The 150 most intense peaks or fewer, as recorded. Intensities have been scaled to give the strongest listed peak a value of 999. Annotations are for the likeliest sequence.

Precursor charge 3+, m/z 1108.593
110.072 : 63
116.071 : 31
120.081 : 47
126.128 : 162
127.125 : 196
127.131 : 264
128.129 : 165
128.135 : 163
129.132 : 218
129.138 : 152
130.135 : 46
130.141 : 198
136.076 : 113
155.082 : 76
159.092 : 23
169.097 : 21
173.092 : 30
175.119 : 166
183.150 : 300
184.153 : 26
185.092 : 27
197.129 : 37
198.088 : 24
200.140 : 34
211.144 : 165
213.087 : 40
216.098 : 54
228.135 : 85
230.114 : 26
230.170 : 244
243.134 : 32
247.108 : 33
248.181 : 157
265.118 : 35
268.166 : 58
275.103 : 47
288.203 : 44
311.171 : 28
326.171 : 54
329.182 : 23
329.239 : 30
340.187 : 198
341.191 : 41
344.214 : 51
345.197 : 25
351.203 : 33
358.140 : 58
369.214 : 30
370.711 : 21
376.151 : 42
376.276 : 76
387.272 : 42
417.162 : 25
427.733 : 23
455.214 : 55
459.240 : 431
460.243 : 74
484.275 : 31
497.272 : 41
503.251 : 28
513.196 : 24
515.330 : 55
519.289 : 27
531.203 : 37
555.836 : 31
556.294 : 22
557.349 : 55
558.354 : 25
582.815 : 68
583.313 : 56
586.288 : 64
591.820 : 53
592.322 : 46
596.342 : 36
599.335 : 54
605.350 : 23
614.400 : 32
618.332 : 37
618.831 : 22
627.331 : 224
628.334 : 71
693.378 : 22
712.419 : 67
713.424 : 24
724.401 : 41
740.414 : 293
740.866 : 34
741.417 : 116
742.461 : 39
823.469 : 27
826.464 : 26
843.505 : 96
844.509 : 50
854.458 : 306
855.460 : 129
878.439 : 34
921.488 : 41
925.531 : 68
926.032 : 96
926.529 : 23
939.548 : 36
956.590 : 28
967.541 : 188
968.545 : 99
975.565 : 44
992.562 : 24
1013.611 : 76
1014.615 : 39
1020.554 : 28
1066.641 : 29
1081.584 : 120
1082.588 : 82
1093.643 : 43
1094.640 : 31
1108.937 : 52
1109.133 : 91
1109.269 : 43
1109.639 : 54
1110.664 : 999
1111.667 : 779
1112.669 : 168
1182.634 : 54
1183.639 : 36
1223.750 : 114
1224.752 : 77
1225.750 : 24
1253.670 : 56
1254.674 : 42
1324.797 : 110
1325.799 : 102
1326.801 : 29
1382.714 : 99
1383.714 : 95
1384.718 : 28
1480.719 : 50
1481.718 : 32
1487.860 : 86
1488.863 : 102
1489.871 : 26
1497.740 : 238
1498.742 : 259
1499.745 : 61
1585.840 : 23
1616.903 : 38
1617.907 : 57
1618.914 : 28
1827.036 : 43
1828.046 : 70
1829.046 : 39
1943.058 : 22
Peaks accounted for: 175.119 [y1]; 288.203 [y2]; 387.272 [y3]; 515.330 [y4]; 614.400 [y5]; 742.461 [y6]; 843.505 [y7]; 956.590 [y8]; 1013.611 [y9]; 1110.664 [y10]; 555.836 [y10²⁺]; 1223.750 [y11]; 1324.797 [y12]; 1487.860 [y13]; 1616.903 [y14]; 1827.036 [y16]; 344.214 [b1]; 459.240 [b2]; 556.294 [b3]; 627.331 [b4]; 740.414 [b5]; 854.458 [b6]; 967.541 [b7]; 1081.584 [b8]; 1182.634 [b9]; 1253.670 [b10]; 1382.714 [b11]; 1497.740 [b12]; 1093.643 [y10-NH3]; 1480.719 [b12-NH3]; 599.335 [a4]; 712.419 [a5]; 826.464 [a6]; 939.548 [a7]; 155.082 [internal PG]; 169.097 [internal PA]; 173.092 [internal TA]; 183.150 [internal PI-CO]; 185.092 [internal DP-CO]; 198.088 [internal NT-H2O]; 200.140 [internal IN-CO]; 211.144 [internal PI]; 213.087 [internal DP]; 216.098 [internal NT]; 228.135 [internal IN]; 230.114 [internal TQ]; 243.134 [internal IE]; 247.108 [internal YT-H2O]; 265.118 [internal YT]; 268.166 [internal LPG]; 311.171 [internal INT-H2O]; 326.171 [internal DPI]; 329.182 [internal INT]; 340.187 [internal PIE]; 369.214 [internal TLPG]; 417.162 [internal TAED]; 455.214 [internal EDPI]; 497.272 [internal PGLTQ]; 503.251 [internal PIEY]; 596.342 [internal PGLTQV]; 136.076 [imm Y]; 230.170 [tag ion]; 126.128 [tag reporter]; 127.125 [tag reporter]; 127.131 [tag reporter]; 128.129 [tag reporter]; 128.135 [tag reporter]; 129.132 [tag reporter]; 129.138 [tag reporter]; 130.135 [tag reporter]; 130.141 [tag reporter]; 184.153 [internal PI-CO M+1]; 341.191 [internal PIE M+1]; 460.243 [b2 M+1]; 628.334 [b4 M+1]; 713.424 [a5 M+1]; 741.417 [b5 M+1]; 844.509 [y7 M+1]; 855.460 [b6 M+1]; 968.545 [b7 M+1]; 1014.615 [y9 M+1]; 1082.588 [b8 M+1]; 1094.640 [y10-NH3 M+1]; 1111.667 [y10 M+1]; 1112.669 [y10 M+2]; 1183.639 [b9 M+1]; 1224.752 [y11 M+1]; 1225.750 [y11 M+2]; 1254.674 [b10 M+1]; 1325.799 [y12 M+1]; 1326.801 [y12 M+2]; 1383.714 [b11 M+1]; 1384.718 [b11 M+2]; 1481.718 [b12-NH3 M+1]; 1488.863 [y13 M+1]; 1489.871 [y13 M+2]; 1498.742 [b12 M+1]; 1499.745 [b12 M+2]; 1617.907 [y14 M+1]; 1618.914 [y14 M+2]; 1828.046 [y16 M+1]; 1829.046 [y16 M+2]
Plausible peptides:
1. [TMT6plex]-NDPAININTAEDPIEYTLPGLTQVQVLR (confidence 99%)
Mods: a TMT 6/10/11-plex tag on the N-terminus
Theoretical neutral mass: 3322.7612 Da
Explained intensity: 84%

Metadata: Sampled organism(s): Synechococcus elongatus PCC 7942 = FACHB-805. Experimental condition: strain: PCC 7942; method: TMT labelling, nanoLC-MS/MS Q Exactive HF-X, HCD DDA; mixed conditions: uninduced, 2 h induced, 4 h induced degron system (3 replicates each). The peptides result from digestion with trypsin.